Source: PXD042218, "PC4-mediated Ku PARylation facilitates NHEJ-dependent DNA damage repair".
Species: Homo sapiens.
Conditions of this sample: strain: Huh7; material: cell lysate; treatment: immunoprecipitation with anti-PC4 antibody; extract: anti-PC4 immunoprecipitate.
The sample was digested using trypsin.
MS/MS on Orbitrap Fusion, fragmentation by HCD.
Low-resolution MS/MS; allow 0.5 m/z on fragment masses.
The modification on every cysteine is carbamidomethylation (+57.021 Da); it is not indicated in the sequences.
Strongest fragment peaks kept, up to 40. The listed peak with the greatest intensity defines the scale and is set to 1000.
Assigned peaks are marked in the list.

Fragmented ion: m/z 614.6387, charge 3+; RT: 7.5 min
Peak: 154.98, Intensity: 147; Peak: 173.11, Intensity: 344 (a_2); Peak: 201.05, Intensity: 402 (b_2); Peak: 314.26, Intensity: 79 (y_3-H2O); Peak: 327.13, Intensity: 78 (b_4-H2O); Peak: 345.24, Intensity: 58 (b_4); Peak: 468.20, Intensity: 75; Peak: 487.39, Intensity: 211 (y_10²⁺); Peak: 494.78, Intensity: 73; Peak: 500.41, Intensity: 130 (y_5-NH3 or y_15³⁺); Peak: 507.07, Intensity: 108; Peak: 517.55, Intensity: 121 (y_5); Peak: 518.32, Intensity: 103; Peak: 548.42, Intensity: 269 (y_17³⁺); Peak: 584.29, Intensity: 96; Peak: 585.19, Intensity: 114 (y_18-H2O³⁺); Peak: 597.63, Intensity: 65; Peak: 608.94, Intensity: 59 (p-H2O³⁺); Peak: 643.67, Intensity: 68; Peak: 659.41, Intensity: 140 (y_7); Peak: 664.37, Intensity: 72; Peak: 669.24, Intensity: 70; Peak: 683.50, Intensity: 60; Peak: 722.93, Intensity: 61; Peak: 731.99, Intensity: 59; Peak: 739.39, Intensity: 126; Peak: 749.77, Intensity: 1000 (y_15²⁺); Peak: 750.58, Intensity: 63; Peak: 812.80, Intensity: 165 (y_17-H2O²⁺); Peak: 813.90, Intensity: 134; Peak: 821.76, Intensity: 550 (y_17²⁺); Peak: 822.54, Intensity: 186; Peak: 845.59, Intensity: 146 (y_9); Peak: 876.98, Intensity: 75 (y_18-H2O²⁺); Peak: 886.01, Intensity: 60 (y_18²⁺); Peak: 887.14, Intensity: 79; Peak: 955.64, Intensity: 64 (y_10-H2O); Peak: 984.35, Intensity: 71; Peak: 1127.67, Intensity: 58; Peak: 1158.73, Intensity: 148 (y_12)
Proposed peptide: AEGSPNQGKKADAAANQGK
Match confidence: 0.99
PTMs: none
Formula: C74H124N26O29
Calculated mass: 1840.9028 Da
Mass error: -4.6 ppm
Explained intensity: 70%
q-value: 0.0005
Protein: Ribosome-binding protein 1 (RRBP1, Q9P2E9)
Observed mass: 1840.894 Da